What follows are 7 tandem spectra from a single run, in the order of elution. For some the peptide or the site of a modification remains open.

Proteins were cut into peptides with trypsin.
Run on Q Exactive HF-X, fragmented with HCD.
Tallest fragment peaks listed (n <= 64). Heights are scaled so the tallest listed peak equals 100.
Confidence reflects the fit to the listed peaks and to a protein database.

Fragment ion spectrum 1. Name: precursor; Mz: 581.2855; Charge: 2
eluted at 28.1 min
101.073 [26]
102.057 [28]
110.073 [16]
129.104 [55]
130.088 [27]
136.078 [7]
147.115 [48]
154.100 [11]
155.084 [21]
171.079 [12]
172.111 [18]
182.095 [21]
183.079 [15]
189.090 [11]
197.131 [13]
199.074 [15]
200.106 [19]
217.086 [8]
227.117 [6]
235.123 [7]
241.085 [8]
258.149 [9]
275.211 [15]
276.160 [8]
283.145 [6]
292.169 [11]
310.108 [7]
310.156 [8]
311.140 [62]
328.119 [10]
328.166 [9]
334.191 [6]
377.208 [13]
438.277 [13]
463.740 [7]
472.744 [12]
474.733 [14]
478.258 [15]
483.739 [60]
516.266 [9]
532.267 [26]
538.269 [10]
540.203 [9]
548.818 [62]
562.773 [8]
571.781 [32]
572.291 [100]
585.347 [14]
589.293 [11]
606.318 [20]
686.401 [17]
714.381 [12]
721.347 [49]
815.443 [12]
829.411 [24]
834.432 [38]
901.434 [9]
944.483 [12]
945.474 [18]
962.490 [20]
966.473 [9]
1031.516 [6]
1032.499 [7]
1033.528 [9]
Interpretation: ESEETFYKK selected as M+1
Estimated probability: 99%
Modifications: none | Elemental formula: C52H77N11O19 | Backbone bonds with an ion: 8 of 8 | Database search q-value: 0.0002 | Protein: Uncharacterized protein (CKN69_01465, A0A2R7ZYL4) | Position in protein: 152-160 | Stretches of unproven order: none
Assigned peaks:
a1	102.06
y1-H2O	129.10
y1-NH3	130.09
Imm-Y	136.08
y1	147.12
a2	189.09
b2-H2O	199.07
b2	217.09
y2	275.21
b3-H2O	328.12
y3	438.28
y7-H2O^2	463.74
y7^2	472.74
y8^2	516.27
prec-H2O^2	571.78
y4	585.35
y5	686.40
y6	815.44
y7	944.48
y8	1031.52

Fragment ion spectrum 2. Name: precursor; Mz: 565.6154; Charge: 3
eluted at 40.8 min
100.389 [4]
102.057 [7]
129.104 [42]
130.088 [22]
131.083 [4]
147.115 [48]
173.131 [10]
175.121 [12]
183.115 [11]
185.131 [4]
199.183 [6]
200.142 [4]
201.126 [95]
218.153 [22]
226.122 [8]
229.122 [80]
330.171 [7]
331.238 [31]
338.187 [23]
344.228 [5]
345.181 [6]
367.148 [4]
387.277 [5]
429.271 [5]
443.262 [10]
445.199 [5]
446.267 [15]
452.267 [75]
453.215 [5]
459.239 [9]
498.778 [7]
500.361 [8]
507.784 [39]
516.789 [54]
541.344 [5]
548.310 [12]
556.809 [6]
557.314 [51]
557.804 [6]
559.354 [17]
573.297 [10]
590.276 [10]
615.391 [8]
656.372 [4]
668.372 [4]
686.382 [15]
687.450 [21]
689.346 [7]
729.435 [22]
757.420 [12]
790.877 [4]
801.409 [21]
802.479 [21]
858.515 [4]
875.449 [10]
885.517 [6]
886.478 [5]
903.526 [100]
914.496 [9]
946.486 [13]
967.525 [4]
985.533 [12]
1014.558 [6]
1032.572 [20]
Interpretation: ISANDM(+15.99)VASVVHDYR selected as M+2
Estimated probability: 98%
Modifications: oxidation on M6 | Elemental formula: C71H113N21O25S | Backbone bonds with an ion: 8 of 14 | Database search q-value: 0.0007 | Protein: DNA starvation/stationary phase protection protein (MX635_09865, A0AAW8RF10) | Position in protein: 92-106 | Stretches of unproven order: I1-S2, A3-V7, S9-V10
Assigned peaks:
a2	173.13
y1	175.12
b2-H2O	183.12
b2	201.13
y2	338.19
y5^2	345.18
y3	453.22
y4	590.28
y5	689.35
y7	875.45
y8	946.49

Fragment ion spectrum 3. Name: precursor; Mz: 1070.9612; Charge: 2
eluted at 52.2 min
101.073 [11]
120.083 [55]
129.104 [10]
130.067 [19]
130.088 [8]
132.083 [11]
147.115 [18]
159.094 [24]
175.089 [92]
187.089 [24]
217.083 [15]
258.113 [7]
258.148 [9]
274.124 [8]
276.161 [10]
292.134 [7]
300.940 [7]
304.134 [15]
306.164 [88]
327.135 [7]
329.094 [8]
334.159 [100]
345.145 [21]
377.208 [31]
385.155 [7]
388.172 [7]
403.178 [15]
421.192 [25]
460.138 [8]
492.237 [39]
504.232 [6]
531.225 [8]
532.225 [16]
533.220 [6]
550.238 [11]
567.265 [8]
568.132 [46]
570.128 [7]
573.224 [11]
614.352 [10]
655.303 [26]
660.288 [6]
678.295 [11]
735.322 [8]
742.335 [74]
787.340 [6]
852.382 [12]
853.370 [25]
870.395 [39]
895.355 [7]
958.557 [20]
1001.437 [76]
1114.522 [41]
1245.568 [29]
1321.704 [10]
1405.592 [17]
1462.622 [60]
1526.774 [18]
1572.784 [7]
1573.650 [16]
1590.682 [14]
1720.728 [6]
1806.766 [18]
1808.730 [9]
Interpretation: FWSEQGC(+57.02)MLMQSYDTEK selected as M+1
Estimated probability: 99%
Modifications: carbamidomethylation on C7 | Elemental formula: C92H134N22O31S3 | Backbone bonds with an ion: 15 of 16 | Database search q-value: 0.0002 | Protein: Glycine--tRNA ligase alpha subunit (glyQ, A0AAW8R830) | Position in protein: 17-33 | Stretches of unproven order: F1-W2
Assigned peaks:
Imm-Q	101.07
Imm-F	120.08
y1-H2O	129.10
y1-NH3	130.09
y1	147.12
Imm-W	159.09
int SE	217.08
int EQ	258.11
y2-H2O	258.15
int WS	274.12
y2	276.16
a2	306.16
int SEQ-H2O	327.14
b2	334.16
int SEQ	345.15
y3	377.21
b3-H2O	403.18
b3	421.19
y4	492.24
int WSEQ	531.23
b4-H2O	532.23
b4	550.24
y5	655.30
b5-H2O	660.29
b5	678.30
b6	735.32
y6	742.34
y7-H2O	852.38
y7-NH3	853.37
y7	870.40
b7	895.36
y8	1001.44
y9	1114.52
y10	1245.57
y11	1405.59
y12	1462.62
y13-NH3	1573.65
y13	1590.68
y15	1806.77

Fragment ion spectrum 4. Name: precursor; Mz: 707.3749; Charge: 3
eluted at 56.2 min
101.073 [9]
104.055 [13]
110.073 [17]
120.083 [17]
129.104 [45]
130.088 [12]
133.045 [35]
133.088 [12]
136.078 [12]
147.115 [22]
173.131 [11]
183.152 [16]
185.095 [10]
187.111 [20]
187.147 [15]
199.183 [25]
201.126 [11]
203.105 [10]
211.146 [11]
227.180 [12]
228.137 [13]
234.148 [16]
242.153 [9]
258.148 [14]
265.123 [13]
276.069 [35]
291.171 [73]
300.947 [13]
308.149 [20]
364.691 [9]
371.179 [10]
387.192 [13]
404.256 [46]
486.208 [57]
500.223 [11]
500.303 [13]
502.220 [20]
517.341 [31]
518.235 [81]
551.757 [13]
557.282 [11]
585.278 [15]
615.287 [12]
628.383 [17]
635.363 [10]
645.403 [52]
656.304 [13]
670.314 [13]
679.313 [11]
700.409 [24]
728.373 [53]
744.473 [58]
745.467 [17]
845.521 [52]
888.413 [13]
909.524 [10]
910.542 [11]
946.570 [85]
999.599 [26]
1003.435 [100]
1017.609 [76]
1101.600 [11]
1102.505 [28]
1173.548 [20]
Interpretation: KEEMPLC(+57.02)DVATTVQLIGSK selected as M+1
Estimated probability: 99%
Modifications: carbamidomethylation on C7 | Elemental formula: C90H155N23O31S2 | Backbone bonds with an ion: 17 of 18 | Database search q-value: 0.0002 | Protein: Transcriptional regulator (CKN69_06505, A0A2R8A2V3) | Position in protein: 4-22 | Stretches of unproven order: K1-E2
Assigned peaks:
Imm-Q	101.07
Imm-M	104.06
y1-H2O	129.10
y1-NH3	130.09
Imm-C(cam)	133.05
y1	147.12
int TV-CO	173.13
int PL-CO	183.15
b3-H2O^2	185.10
int LI-CO	199.18
int TV	201.13
int TT	203.11
int PL	211.15
int LI	227.18
int VQ	228.14
y2	234.15
int QL	242.15
b2	258.15
int C(+57.02)D	276.07
y3	291.17
b5^2	308.15
b6^2	364.69
int PLC(+57.02)	371.18
b3	387.19
y4	404.26
int PLC(+57.02)D	486.21
b4-H2O	500.22
y10-H2O^2	500.30
b8^2	502.22
y5	517.34
b4	518.24
b9^2	551.76
int PLC(+57.02)DV	585.28
b5	615.29
y6	645.40
b12-H2O^2	679.31
b6	728.37
y7	744.47
y8	845.52
b7	888.41
y9	946.57
y10-H2O	999.60
b8	1003.44
y10	1017.61
b9	1102.51
b10	1173.55

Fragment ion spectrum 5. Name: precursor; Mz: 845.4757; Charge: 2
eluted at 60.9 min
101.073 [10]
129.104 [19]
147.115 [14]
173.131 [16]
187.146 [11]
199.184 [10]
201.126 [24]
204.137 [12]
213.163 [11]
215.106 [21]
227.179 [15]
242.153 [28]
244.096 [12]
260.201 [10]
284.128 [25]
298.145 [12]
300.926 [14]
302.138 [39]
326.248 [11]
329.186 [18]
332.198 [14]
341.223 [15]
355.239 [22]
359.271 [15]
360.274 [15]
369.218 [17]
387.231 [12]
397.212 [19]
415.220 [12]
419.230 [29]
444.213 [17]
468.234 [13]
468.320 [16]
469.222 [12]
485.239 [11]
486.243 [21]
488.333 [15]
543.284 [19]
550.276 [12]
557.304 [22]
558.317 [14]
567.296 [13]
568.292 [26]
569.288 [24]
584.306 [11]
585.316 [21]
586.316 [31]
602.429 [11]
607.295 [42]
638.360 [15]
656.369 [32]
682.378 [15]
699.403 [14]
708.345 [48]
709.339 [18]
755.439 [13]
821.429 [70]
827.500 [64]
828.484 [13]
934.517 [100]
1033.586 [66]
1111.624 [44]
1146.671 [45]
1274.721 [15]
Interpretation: VDSLQLVIITGMSGAGK selected as M+1
Estimated probability: 99%
Modifications: none | Elemental formula: C73H129N19O24S | Backbone bonds with an ion: 14 of 16 | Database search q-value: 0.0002 | Stretches of unproven order: V1-D2, G14-A15
Assigned peaks:
Imm-Q	101.07
y1-H2O	129.10
y1	147.12
int SL-CO	173.13
int II-CO	199.18
int SL	201.13
y2	204.14
int LV	213.16
b2	215.11
int II	227.18
int LQ	242.15
b3-H2O	284.13
b3	302.14
int LVI	326.25
int SLQ	329.19
y4	332.20
int QLV	341.22
int LQL	355.24
a4	387.23
b4-H2O	397.21
b4	415.22
y5	419.23
int DSLQ	444.21
b5	543.28
y6	550.28
y7	607.30
b6-H2O	638.36
b6	656.37
y8	708.35
b7	755.44
y9	821.43
y10	934.52
y11	1033.59
y12	1146.67
y13	1274.72

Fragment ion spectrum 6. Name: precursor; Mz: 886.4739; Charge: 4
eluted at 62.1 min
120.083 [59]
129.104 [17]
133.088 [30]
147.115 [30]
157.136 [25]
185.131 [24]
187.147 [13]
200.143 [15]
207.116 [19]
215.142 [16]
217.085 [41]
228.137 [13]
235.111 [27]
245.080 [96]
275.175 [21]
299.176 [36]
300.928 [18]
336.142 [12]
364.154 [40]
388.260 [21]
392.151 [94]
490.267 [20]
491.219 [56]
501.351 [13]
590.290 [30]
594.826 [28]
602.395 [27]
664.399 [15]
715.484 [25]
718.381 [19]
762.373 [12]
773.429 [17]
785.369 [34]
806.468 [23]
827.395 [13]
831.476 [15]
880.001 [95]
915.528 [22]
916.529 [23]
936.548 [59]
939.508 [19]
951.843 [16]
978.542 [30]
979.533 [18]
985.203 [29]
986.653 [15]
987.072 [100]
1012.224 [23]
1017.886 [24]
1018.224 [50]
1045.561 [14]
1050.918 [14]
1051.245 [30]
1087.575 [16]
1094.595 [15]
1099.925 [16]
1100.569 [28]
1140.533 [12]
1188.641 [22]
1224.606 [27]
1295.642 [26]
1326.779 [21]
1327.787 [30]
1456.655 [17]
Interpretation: DEFVVVGHQESDNLTLFERDPQTGLLTLLQK selected as M+1
Estimated probability: 99%
Modifications: none | Elemental formula: C157H249N41O52 | Backbone bonds with an ion: 17 of 30 | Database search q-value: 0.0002 | Protein: 6-phosphogluconolactonase (CKN69_05660, A0A7Z8G5H1) | Position in protein: 301-331 | Stretches of unproven order: D1-E2, G7-N13, E18-R19, D20-L25
Assigned peaks:
Imm-F	120.08
y1-H2O	129.10
y1	147.12
int LT-CO	187.15
int NL-CO	200.14
int LT	215.14
a2	217.09
int NL	228.14
b2	245.08
y2	275.18
a3	364.15
y3	388.26
b3	392.15
b4	491.22
y4	501.35
b5	590.29
y5	602.40
y6	715.48
b14^2	785.37
y14^2	806.47
y15^2	880.00
y16^2	936.55
y25^3	951.84
y17^2	987.07
y27^3	1017.89
y27^3 13C	1018.22
y28^3	1050.92
y28^3 13C	1051.25
y29^3	1099.93
y12	1326.78
y12 13C	1327.79
b13	1456.66

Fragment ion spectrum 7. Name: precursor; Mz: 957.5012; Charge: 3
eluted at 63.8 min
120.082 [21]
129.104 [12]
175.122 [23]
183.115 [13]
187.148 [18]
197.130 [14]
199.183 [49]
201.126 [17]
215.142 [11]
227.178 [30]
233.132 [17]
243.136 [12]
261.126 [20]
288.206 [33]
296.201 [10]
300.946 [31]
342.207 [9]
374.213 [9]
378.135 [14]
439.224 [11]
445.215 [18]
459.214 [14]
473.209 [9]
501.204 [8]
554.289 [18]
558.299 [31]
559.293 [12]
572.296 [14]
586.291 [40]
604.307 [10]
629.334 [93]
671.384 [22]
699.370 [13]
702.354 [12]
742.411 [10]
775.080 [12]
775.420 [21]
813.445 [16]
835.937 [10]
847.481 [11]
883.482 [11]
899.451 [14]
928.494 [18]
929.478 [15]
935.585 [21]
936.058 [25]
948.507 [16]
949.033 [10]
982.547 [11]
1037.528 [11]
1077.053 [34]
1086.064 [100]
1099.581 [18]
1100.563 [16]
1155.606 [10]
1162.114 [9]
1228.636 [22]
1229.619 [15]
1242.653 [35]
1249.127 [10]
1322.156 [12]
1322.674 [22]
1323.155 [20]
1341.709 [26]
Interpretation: unknown